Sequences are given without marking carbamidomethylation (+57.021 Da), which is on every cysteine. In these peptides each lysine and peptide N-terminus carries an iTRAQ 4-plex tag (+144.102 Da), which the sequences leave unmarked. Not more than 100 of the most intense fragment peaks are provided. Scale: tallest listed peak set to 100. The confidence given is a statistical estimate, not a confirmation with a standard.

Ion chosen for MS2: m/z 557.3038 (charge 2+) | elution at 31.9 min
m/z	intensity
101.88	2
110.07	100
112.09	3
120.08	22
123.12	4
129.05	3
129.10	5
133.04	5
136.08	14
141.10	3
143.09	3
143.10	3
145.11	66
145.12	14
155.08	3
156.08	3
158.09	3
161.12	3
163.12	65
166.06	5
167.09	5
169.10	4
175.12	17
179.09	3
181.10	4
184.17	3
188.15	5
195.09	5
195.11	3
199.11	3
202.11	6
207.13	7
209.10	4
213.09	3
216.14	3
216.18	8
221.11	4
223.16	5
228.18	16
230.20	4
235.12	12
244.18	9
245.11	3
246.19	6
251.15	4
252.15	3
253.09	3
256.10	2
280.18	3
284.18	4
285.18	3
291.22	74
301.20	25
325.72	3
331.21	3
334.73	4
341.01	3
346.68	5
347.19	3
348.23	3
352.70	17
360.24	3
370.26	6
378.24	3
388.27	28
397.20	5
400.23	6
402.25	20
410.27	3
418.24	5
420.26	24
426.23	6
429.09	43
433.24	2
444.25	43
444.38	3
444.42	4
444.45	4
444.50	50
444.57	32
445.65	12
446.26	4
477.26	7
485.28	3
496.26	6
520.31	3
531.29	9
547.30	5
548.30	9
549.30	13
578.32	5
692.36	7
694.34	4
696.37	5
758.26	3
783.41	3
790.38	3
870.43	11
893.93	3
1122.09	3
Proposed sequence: VSSFEEK (secure, 99%)
Modifications: only the fixed ones | Formula: C44[13C]6H80N10[15N]2O16 | Calculated mass: 1112.5957 Da | Precursor mass error: -2.4 ppm | Share of listed intensity explained: 29% | Cleavages seen: 6 of 6 | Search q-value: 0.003 | Source protein: Malate dehydrogenase, mitochondrial (MDH2, P40926) | Location: 308-314 | Order not shown by the fragments: none
Peak assignments: 120.08 immonium F, 145.11 tag ion, 216.18 a1, 244.18 b1, 291.22 y1, 331.21 b2, 400.23 b3-H2O, 402.25 y2-H2O, 418.24 b3, 420.26 y2, 531.29 y3-H2O, 547.30 b4-H2O, 548.30 prec-H2O^2, 549.30 y3, 694.34 b5, 696.37 y4, 783.41 y5, 870.43 y6

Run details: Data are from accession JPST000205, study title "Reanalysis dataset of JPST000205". The biological material was derived from Homo sapiens. Conditions of this sample: strain: HCT116; material: cells; health: colorectal cancer; itraq mix: metastatic clone (116, 117) vs non-metastatic parent clone (114, 115). The peptides come from proteins digested with trypsin. Spectrometer: LTQ Orbitrap Velos.